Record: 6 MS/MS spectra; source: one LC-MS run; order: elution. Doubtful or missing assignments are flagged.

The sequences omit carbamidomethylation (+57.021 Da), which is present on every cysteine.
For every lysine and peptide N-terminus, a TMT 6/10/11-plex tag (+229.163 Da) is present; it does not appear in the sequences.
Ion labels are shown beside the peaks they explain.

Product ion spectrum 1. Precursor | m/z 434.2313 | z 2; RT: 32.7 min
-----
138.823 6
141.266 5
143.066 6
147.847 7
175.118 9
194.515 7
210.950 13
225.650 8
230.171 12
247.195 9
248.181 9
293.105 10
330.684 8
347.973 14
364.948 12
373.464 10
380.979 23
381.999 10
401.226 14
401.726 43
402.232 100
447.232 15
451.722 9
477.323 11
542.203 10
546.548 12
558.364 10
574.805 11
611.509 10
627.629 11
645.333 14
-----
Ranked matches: unknown

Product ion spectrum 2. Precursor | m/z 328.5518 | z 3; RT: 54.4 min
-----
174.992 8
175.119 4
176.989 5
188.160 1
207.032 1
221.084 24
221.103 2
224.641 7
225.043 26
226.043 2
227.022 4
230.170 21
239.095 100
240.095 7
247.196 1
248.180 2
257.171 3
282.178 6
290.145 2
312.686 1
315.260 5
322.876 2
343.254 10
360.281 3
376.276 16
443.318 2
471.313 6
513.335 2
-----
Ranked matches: unassigned

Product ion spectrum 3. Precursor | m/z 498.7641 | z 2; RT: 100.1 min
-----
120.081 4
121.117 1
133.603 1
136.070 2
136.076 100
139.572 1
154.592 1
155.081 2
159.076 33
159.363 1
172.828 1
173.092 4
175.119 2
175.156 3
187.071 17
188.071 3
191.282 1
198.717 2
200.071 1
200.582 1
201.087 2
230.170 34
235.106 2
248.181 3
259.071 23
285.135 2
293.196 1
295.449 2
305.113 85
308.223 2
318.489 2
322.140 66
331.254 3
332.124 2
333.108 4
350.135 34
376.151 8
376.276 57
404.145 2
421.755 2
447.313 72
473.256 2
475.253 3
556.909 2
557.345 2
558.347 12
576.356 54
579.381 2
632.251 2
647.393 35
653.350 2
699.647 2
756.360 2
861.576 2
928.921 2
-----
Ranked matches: no confident match

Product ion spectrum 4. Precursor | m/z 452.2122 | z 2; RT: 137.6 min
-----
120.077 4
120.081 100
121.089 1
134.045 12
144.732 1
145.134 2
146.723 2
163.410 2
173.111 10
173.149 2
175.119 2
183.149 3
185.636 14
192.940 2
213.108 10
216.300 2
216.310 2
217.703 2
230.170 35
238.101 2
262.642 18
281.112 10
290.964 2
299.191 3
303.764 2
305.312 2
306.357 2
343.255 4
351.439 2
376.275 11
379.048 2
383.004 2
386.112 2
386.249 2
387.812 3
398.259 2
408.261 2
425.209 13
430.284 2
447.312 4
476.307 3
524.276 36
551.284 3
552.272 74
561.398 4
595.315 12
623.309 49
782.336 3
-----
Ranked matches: none found

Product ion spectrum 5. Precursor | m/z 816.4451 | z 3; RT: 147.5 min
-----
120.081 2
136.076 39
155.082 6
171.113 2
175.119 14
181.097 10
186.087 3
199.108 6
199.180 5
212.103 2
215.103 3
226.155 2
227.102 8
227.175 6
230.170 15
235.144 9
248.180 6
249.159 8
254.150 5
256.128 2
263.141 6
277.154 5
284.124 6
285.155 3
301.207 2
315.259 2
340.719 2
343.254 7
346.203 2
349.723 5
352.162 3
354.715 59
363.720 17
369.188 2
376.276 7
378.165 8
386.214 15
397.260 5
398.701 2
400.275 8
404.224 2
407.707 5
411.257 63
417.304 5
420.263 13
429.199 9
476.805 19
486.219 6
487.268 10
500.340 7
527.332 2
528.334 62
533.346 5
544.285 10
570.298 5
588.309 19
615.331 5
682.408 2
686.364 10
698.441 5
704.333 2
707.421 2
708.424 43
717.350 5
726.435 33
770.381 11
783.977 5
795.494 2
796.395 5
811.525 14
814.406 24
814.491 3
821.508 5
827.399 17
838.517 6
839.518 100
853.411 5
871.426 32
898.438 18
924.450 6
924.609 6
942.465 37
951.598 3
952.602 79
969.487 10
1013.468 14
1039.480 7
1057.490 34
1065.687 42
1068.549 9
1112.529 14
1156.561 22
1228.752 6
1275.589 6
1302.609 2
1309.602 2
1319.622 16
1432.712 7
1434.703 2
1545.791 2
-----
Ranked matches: no confident match

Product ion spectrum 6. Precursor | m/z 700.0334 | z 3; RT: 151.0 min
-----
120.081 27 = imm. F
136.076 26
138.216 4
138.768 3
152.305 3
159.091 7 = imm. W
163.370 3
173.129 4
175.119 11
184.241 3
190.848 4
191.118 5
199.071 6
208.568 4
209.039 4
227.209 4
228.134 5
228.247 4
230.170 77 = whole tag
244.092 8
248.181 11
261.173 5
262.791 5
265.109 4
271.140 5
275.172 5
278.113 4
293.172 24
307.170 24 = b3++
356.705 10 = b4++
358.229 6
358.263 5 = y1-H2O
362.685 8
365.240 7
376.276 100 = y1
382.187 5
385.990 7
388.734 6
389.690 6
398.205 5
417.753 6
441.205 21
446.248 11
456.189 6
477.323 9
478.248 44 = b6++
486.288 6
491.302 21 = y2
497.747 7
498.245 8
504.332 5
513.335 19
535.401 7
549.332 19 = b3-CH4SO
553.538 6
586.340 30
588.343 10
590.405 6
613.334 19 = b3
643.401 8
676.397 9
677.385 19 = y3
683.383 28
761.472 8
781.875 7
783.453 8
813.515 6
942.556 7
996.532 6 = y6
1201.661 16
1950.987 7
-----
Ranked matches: {"M[Oxidation]VHVQDFTAFWDK": "moderate"}

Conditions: Organism(s): Homo sapiens. Sample conditions: material: lung tissue; clinical group: never-smoker lung adenocarcinoma without EGFR or ALK alteration; extract: tryptic peptides, high-pH reversed-phase fraction, global proteome; fraction: 12. Peptides were produced with trypsin as the protease. Run on Q Exactive, fragmented with HCD.